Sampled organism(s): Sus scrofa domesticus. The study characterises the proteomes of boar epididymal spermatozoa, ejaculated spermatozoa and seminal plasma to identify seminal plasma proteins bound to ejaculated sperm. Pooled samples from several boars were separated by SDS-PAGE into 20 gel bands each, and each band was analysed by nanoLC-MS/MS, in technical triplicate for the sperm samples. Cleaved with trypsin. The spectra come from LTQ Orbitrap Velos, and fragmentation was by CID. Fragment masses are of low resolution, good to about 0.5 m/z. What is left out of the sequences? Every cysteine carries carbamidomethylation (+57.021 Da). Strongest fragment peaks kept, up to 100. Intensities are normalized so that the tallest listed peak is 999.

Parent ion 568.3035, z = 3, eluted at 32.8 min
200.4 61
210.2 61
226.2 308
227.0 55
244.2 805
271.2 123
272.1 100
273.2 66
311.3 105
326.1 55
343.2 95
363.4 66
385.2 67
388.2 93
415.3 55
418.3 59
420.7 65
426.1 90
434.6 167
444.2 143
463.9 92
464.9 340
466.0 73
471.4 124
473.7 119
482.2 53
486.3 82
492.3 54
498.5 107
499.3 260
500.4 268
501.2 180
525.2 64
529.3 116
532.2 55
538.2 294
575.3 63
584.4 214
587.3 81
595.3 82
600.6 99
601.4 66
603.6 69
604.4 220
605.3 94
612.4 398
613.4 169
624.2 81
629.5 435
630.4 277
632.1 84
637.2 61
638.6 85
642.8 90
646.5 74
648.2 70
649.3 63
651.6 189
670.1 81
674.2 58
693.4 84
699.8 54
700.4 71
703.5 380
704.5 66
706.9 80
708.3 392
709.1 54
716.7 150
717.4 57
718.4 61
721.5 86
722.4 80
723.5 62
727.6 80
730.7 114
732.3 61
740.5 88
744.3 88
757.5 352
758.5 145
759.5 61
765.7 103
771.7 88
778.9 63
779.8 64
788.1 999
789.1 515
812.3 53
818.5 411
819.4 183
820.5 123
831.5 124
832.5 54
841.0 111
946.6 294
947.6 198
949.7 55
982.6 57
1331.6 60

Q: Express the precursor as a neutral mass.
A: 1701.889 Da, i.e. (m/z − 1.00728) × 3.

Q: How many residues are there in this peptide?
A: It contains 14 residues.

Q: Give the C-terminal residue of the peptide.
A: K (lysine).

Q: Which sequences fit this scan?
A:
1. KCLNIKQDVCSLPK (99%)

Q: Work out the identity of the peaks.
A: 244.2: y2, 604.4: y5, 703.5: y6, 818.5: y7, 946.6: y8, 473.7: y8++, 538.2: y9++, 651.6: y11++, 708.3: y12++, 788.1: y13++, 629.5: b5, 757.5: b6, 730.7: b12++, 226.2: y2-H2O, 464.9: y8-H2O++, 271.2: b2-H2O, 385.2: b3-NH3, 499.3: b4-NH3, 612.4: b5-NH3, 740.5: b6-NH3, 982.6: b8-H2O, 721.5: b12-H2O++, 605.3: y5 isotope, 613.4: b5-NH3 isotope, 704.5: y6 isotope, 758.5: b6 isotope, 819.4: y7 isotope, 947.6: y8 isotope